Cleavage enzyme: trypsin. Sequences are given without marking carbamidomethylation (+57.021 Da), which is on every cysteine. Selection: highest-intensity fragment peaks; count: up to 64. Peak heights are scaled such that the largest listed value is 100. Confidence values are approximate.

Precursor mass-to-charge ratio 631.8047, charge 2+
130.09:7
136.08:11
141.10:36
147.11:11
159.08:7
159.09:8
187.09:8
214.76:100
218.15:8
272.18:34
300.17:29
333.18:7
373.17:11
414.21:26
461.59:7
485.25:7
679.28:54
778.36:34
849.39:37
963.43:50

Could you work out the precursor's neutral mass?
Take the m/z, subtract 1.00728, multiply what remains by 2, and you get 1261.595 Da.

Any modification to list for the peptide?
No, there is none to report.

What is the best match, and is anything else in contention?
LWNAVGSSDDAK
Reliability: confident, 99%
Next best: none

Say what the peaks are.
y1-NH3+ 130.09, y1+ 147.11, Imm-W 159.09, y2+ 218.15, a2+ 272.18, b2+ 300.17, y3+ 333.18, b3+ 414.21, b4+ 485.25, y7+ 679.28, y8+ 778.36, y9+ 849.39, y10+ 963.43